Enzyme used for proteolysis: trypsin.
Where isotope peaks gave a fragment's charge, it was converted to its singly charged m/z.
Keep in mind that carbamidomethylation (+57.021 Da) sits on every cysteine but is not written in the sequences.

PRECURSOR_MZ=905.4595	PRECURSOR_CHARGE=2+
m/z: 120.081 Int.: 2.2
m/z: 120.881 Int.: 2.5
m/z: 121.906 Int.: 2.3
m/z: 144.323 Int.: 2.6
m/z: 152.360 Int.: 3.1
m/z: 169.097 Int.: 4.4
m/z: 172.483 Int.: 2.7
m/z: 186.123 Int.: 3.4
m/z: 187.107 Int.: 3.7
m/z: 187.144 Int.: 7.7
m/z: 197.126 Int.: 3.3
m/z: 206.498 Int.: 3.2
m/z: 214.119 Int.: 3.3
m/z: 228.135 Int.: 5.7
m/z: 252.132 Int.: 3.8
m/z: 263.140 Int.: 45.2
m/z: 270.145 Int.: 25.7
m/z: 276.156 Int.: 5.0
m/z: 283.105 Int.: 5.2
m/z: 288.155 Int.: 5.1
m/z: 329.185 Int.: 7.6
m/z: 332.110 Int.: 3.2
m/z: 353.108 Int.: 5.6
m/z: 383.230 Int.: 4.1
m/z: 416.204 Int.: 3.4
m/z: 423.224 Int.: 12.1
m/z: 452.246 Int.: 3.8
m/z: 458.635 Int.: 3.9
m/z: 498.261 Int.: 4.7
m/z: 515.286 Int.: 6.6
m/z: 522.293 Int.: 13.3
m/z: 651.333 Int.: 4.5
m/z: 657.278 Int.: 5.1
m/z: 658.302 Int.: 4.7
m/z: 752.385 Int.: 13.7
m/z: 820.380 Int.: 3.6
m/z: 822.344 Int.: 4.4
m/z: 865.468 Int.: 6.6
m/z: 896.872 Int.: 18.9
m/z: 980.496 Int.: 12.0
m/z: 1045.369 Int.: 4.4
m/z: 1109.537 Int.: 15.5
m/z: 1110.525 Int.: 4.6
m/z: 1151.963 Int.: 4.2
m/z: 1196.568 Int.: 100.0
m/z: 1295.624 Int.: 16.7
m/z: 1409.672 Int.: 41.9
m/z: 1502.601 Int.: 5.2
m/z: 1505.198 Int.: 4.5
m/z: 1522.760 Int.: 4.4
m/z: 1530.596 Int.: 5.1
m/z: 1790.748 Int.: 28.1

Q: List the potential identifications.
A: VSTLNVSEDITEVFEK - 99%

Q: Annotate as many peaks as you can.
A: 276.156 [y2] | 423.224 [y3] | 522.293 [y4] | 651.333 [y5] | 752.385 [y6] | 865.468 [y7] | 980.496 [y8] | 1109.537 [y9] | 1196.568 [y10] | 1295.624 [y11] | 1409.672 [y12] | 1522.760 [y13] | 187.107 [b2] | 288.155 [b3] | 515.286 [b5] | 169.097 [b2-H2O] | 270.145 [b3-H2O] | 383.230 [b4-H2O] | 498.261 [b5-NH3] | 186.123 [int. NV-CO] | 214.119 [int. NV] | 228.135 [int. LN] | 329.185 [int. TLN] | 332.110 [int. SED] | 120.081 [imm. F]

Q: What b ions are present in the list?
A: b2, b3 and b5.

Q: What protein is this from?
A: U3 small nucleolar RNA-associated protein 14 homolog B (LOC113507675, A0A7E5WZR5, Trichoplusia ni), residues 465 to 480.